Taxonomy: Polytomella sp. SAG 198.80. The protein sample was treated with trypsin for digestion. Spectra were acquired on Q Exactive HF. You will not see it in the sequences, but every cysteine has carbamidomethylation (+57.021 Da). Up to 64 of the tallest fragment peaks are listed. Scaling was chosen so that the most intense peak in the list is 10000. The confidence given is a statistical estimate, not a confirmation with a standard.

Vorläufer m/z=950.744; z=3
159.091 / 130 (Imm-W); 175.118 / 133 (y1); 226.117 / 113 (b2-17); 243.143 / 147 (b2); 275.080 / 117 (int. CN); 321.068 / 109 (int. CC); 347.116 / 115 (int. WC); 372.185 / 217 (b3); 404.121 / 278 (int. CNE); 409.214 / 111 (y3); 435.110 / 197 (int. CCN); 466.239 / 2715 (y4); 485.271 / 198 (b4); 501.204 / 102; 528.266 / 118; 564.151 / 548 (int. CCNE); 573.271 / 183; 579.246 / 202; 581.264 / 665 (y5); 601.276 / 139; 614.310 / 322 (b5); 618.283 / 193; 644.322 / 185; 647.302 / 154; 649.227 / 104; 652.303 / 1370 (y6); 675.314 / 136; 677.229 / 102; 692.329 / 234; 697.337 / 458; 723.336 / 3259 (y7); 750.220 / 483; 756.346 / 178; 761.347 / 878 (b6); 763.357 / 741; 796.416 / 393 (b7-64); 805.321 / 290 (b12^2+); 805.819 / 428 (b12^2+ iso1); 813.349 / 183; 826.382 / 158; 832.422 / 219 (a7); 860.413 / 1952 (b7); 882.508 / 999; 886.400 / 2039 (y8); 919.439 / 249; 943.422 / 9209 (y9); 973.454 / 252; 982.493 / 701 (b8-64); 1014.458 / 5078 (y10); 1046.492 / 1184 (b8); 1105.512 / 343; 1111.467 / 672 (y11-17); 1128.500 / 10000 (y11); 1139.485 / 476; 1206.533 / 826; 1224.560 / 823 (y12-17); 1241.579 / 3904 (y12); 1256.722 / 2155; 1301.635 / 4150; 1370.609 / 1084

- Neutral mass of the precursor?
  The value is 2849.210 Da, the product of (m/z − 1.00728) and 3.

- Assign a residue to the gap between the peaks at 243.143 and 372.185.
  Peak-to-peak difference 129.042; matches glutamate (E), residue mass 129.043.

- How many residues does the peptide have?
  Peptide length = 24 residues.

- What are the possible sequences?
  1. NKELEM(+15.99)VWCCNELNAGYAADGYAR [99%]

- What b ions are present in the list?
  b2, b3, b4, b5, b6, b7, b8 and b12.

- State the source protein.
  pyruvate decarboxylase (PPAR00522_LOCUS19080, A0A7S0VED7, Polytomella parva), residues 40 to 63.